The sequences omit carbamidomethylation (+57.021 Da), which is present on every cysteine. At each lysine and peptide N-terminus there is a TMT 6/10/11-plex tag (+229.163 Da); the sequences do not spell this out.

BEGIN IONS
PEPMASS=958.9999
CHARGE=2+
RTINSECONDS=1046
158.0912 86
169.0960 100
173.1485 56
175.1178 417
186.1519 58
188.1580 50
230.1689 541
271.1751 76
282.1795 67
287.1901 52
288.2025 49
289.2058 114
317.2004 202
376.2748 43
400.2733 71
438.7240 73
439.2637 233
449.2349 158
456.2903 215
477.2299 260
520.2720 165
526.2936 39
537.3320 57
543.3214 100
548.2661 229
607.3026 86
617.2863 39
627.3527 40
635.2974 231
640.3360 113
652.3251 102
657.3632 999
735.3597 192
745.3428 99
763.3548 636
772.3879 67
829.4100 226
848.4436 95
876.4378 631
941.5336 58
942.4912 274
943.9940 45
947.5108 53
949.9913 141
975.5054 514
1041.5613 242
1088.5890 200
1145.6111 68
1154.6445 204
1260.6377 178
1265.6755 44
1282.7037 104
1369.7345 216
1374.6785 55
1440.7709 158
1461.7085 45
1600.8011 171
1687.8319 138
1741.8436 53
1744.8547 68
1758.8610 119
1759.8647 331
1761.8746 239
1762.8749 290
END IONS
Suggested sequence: SCASQLVLGDNSPALR
Match confidence: secure, 99%
Could also be: none
Mods: only the fixed ones; Elemental formula: C77[13C]4H138N23[15N]O27S; Theoretical neutral mass: 1915.9989 Da; Explained intensity: 82%
Peak annotations:
- y1, 175.1178
- y2, 288.2025
- y4, 456.2903
- y5, 543.3214
- y6, 657.3632
- y7, 772.3879
- y8, 829.4100
- y9, 942.4912
- y10, 1041.5613
- y11, 1154.6445
- y12, 1282.7037
- y13, 1369.7345
- y14, 1440.7709
- y15, 1600.8011
- b1, 317.2004
- b2, 477.2299
- b3, 548.2661
- b4, 635.2974
- b5, 763.3548
- b6, 876.4378
- b7, 975.5054
- b8, 1088.5890
- b9, 1145.6111
- b10, 1260.6377
- b11, 1374.6785
- b12, 1461.7085
- y1-17, 158.0912
- y2-17, 271.1751
- y4-17, 439.2637
- y5-17, 526.2936
- y6-17, 640.3360
- y12-17, 1265.6755
- b4-18, 617.2863
- b5-18, 745.3428
- a1, 289.2058
- a2, 449.2349
- a3, 520.2720
- a4, 607.3026
- a5, 735.3597
- a6, 848.4436
- a7, 947.5108
- precursor-18^2, 949.9913
- int. PA, 169.0960
- int. PAL, 282.1795
- intact tag, 230.1689

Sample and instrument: Protein digestion was performed with trypsin. The data were collected using HCD fragmentation.